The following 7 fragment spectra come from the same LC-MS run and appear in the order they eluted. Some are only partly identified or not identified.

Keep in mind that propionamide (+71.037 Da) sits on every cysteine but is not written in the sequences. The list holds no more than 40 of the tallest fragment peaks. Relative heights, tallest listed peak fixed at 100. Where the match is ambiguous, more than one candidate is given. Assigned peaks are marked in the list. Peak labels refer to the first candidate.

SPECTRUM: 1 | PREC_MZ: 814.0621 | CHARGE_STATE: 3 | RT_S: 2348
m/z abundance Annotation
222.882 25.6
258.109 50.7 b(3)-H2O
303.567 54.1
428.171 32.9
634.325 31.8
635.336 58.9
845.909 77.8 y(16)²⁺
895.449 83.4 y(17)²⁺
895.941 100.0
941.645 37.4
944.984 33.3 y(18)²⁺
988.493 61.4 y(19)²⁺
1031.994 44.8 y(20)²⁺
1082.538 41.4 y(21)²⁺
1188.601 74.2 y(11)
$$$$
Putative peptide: SSTTSSVVSSAEQPGKSVDEELSK via the M+1 peak (prob. 90%)
PTMs: none | Calculated monoisotopic mass: 2438.1660 Da | Cleavages seen: 7 of 23 | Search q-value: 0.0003 | Organism: Bos taurus

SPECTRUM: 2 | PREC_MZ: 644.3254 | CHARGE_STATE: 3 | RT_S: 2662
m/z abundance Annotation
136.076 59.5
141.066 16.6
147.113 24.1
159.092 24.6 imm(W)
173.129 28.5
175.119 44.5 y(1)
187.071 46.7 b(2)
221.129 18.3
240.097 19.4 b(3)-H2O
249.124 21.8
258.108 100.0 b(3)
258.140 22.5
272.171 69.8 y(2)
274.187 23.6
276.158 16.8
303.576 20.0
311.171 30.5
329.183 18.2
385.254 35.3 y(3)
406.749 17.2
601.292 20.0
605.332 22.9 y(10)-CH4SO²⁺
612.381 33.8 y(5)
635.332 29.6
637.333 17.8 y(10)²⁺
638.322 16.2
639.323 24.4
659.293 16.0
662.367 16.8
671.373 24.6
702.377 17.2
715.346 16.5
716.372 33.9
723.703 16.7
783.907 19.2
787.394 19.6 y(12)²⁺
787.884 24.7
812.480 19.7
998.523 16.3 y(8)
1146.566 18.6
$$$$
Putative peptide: ADAVWNKM[Oxidation]QEENIIPR via the M+1 peak (prob. 95%)
PTMs: oxidation on M8 | Calculated monoisotopic mass: 1928.9414 Da | Cleavages seen: 9 of 15 | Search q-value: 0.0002 | Organism: Bos taurus

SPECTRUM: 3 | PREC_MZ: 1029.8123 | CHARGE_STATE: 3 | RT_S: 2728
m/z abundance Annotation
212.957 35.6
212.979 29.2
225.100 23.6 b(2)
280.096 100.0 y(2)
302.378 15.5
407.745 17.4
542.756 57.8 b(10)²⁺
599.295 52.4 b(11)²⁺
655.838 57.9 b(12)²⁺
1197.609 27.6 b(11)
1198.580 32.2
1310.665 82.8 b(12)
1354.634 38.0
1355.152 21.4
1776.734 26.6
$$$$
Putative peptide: SHTSEGTRLDIIPNSGGPGSSAGPNSTEVSC via the M+2 peak (prob. 55%)

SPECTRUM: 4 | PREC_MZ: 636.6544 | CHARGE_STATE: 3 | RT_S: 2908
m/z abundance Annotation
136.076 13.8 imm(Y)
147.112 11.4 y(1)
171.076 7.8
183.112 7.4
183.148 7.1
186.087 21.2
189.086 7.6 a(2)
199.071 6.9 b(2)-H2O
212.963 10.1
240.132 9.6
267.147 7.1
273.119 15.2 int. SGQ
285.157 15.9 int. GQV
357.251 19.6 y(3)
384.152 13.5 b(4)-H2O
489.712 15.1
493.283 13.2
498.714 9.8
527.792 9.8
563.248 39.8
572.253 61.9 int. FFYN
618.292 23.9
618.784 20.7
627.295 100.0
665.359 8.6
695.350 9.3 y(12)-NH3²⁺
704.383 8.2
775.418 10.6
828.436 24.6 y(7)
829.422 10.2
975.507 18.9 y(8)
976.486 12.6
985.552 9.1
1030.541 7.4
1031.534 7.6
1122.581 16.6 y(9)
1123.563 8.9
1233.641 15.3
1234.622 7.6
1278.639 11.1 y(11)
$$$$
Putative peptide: ESGQVQGVFFYNGHPIK via the M+1 peak (prob. 90%)
PTMs: none | Calculated monoisotopic mass: 1905.9373 Da | Cleavages seen: 6 of 16 | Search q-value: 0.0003 | Organism: Bos taurus

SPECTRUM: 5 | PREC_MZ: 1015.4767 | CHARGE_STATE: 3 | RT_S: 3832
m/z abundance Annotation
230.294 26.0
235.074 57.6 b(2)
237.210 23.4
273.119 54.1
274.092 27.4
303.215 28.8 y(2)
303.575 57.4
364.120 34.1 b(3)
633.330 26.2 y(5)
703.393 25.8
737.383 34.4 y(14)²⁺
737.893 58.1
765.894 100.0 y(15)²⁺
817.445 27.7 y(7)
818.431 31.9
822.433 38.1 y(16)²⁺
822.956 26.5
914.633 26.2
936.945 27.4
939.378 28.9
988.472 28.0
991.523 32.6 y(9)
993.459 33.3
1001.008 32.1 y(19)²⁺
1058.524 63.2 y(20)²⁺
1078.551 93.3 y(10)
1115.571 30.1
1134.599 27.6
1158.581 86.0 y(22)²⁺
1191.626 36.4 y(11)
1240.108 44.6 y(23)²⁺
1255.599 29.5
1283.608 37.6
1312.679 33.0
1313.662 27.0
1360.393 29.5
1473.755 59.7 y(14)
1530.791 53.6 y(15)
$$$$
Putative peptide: M[Oxidation]SENSYSLDDLEIGPGQLSSSALNSEKR via the M+1 peak (prob. 95%)
PTMs: oxidation on M1 | Calculated monoisotopic mass: 3042.4088 Da | Cleavages seen: 15 of 27 | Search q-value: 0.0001 | Organism: Bos taurus

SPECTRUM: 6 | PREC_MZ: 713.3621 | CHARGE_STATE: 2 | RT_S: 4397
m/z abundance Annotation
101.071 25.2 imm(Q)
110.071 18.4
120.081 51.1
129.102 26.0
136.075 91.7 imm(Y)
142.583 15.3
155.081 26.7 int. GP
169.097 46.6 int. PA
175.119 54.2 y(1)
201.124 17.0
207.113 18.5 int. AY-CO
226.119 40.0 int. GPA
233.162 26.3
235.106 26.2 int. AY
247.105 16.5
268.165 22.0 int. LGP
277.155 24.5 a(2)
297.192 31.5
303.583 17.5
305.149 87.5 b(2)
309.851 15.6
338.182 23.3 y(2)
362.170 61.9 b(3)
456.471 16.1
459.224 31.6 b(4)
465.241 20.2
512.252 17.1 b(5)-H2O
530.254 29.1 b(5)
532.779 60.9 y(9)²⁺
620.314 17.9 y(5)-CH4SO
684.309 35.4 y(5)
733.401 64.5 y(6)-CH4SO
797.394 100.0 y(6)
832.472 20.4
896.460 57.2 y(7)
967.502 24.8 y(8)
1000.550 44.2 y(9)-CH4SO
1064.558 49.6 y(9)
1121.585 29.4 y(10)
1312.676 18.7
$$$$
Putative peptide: [Formyl]-YLGPAVLM[Oxidation]QAYR (prob. 90%)
PTMs: formylation on the N-terminus and oxidation on M8 | Calculated monoisotopic mass: 1424.7122 Da | Cleavages seen: 8 of 11 | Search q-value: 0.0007

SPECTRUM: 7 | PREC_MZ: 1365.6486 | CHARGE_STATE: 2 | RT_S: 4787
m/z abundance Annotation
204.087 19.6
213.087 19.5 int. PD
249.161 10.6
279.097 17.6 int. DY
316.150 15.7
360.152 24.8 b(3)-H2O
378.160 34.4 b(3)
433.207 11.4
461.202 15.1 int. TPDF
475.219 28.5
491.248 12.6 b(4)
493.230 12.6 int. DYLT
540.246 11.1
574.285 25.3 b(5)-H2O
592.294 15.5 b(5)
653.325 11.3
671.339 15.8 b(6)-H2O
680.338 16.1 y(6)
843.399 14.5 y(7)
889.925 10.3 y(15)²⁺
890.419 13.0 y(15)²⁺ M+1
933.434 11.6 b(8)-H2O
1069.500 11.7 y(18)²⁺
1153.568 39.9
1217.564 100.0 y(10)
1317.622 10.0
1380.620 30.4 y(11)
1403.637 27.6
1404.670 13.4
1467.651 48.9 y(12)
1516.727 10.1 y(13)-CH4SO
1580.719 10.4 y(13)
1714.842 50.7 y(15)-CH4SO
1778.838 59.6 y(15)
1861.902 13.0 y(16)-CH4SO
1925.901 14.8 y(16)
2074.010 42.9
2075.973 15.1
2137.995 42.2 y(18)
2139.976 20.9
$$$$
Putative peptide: VDYLTPDFPTLSYPNYYSLM[Oxidation]TGR via the M+1 peak (prob. 99%)
PTMs: oxidation on M20 | Calculated monoisotopic mass: 2728.2731 Da | Cleavages seen: 11 of 22 | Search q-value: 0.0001 | Organism: Bos taurus

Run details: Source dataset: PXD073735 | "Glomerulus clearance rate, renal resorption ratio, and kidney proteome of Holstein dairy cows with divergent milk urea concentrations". The biological source of the sample is Bos taurus. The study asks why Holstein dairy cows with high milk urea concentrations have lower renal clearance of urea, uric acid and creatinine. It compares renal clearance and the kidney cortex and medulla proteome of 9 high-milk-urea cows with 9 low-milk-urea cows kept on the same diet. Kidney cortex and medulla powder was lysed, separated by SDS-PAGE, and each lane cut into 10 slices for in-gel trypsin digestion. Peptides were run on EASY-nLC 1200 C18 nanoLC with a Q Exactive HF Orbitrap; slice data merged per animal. The sample: strain: German Holstein; material: kidney cortex and medulla; medium: total mixed ration, 15% crude protein. The sample was digested using trypsin. Data acquired on Q Exactive HF.